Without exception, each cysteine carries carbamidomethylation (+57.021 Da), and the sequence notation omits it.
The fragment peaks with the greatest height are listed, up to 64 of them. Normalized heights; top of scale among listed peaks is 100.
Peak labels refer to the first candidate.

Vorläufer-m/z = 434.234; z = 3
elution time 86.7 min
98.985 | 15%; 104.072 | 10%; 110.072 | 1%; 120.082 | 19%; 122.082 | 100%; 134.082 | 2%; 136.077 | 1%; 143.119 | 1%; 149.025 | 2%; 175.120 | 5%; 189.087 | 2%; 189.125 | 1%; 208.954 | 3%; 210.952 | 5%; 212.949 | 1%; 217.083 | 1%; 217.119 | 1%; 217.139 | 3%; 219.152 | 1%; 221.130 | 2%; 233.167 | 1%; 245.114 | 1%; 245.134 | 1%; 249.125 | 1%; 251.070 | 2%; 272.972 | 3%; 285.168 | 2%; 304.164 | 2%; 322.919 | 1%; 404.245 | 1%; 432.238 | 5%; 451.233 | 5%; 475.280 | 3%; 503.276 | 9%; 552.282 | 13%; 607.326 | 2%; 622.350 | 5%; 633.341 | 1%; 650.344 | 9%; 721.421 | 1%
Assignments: 120.082 imm(F); 134.082 b2-H2O^2+; 175.120 y1; 285.168 b2; 304.164 y2; 404.245 a3; 432.238 b3; 451.233 y3; 475.280 a4; 503.276 b4; 552.282 y4; 622.350 a5; 633.341 y5-H2O; 650.344 b5
Top candidate: RQFAFVTFER, secure
PTMs: none; Elemental formula: C61H89N17O15; Monoisotopic mass: 1299.6724 Da; Bond coverage: 8 of 9; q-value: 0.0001

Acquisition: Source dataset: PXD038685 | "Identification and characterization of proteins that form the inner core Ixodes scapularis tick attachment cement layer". Species listed for the study: Ixodes scapularis and Oryctolagus cuniculus. Conditions of this sample: extract: urea protein extract, trypsin digest. Protease for the digest: trypsin. Instrument | Q Exactive HF.